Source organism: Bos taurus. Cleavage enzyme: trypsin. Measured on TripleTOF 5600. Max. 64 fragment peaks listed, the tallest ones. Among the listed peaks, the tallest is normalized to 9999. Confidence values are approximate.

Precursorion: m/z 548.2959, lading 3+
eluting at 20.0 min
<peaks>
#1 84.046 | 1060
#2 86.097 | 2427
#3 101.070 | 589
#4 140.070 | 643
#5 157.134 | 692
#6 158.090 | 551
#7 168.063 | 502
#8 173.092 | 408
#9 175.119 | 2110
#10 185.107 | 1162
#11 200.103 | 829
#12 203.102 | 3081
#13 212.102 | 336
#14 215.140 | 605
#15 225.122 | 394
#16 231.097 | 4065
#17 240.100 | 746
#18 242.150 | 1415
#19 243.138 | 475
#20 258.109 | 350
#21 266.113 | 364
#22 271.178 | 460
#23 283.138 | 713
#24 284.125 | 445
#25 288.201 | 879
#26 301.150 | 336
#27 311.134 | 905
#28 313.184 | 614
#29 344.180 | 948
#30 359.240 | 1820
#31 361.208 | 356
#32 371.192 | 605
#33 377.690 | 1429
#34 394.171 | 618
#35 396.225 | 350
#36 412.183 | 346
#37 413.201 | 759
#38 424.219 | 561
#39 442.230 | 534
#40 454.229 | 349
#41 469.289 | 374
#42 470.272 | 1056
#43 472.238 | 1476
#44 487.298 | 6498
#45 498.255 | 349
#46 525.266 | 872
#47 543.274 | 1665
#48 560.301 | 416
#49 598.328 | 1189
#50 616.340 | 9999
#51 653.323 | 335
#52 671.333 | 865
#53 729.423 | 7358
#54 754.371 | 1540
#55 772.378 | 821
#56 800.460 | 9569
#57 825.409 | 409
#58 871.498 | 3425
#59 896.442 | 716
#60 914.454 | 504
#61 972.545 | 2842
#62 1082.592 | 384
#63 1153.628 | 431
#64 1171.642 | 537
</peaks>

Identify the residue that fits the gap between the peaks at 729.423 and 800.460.
Measured gap 71.037 versus residue mass 71.037: a match to alanine (A).

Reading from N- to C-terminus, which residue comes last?
It is arginine (R).

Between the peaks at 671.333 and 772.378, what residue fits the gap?
The distance between the peaks is 101.045, which fits the residue mass of threonine (T), 101.048.

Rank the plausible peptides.
TELQAQTAALEQAIR
Confidence in the match: 0.99

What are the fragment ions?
{"86.097": "immonium L/I", "101.070": "immonium Q", "158.090": "y1-17", "173.092": "int. TA", "175.119": "y1", "200.103": "int. QA", "203.102": "a2", "231.097": "b2", "242.150": "int. LQ", "258.109": "int. EQ", "271.178": "y2-17", "283.138": "int. AQT-18", "288.201": "y2", "301.150": "int. AQT", "313.184": "int. LQA", "344.180": "b3", "359.240": "y3", "371.192": "int. ELQ", "442.230": "int. ELQA", "454.229": "b4-18", "469.289": "y4-18", "470.272": "y4-17", "472.238": "b4", "487.298": "y4", "525.266": "b5-18", "543.274": "b5", "598.328": "y5-18", "616.340": "y5", "653.323": "b6-18", "671.333": "b6", "729.423": "y6", "754.371": "b7-18", "772.378": "b7", "800.460": "y7", "825.409": "b8-18", "871.498": "y8", "896.442": "b9-18", "914.454": "b9", "972.545": "y9", "1082.592": "y10-18", "1153.628": "y11-18", "1171.642": "y11"}